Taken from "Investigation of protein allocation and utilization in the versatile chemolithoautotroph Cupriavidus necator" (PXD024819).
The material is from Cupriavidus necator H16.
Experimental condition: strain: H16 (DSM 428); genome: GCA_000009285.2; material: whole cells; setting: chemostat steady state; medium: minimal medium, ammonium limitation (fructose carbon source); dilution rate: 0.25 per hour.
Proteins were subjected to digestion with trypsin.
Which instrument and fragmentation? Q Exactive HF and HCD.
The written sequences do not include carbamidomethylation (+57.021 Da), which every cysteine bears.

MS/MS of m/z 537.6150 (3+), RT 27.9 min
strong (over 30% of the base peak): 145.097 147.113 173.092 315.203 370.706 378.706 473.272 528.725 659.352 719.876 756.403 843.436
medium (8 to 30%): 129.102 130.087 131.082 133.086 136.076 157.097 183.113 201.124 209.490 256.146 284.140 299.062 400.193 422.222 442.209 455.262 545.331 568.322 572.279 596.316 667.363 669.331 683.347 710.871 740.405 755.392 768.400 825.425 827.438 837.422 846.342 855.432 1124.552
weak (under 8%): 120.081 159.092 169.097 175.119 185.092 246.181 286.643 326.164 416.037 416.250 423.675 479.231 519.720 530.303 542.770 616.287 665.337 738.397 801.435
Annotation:
145.097 → a2
719.876 → y14²⁺
756.403 → y7
378.706 → y7²⁺
315.203 → y3
173.092 → b2
659.352 → y6
843.436 → y8
147.113 → y1
473.272 → y5
768.400 → b8
855.432 → b9
129.102 → y1-H2O
572.279 → b6
201.124 → y2-NH3
837.422 → b9-H2O
755.392 → y15²⁺
740.405 → a8
130.087 → y1-NH3
669.331 → b7
710.871 → y14-H2O²⁺
455.262 → y5-H2O
157.097 → int SP-CO
442.209 → int PWGT
422.222 → y8²⁺
827.438 → a9
400.193 → int AGRD
284.140 → int PW
256.146 → int PW-CO
825.425 → y8-H2O
326.164 → b7-H2O²⁺
286.643 → b6²⁺
169.097 → int PA
416.250 → y4
159.092 → immonium W
738.397 → y7-H2O
185.092 → int SP
Interpretation: TAAGRDPVSPWGTPAK
Match confidence: very strong
Runners-up: -
Modified residues: none; Calculated mass: 1609.8213 Da; Error: +1.2 ppm; Intensity explained: 74%; Backbone bonds with an ion: 11 of 15; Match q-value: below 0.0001; Source protein: Large ribosomal subunit protein uL2 (rplB, Q0K622); Protein positions: 240-255; Species: Cupriavidus necator; Observed mass: 1609.823 Da; Order not shown by the fragments: A3-D6, P14-A15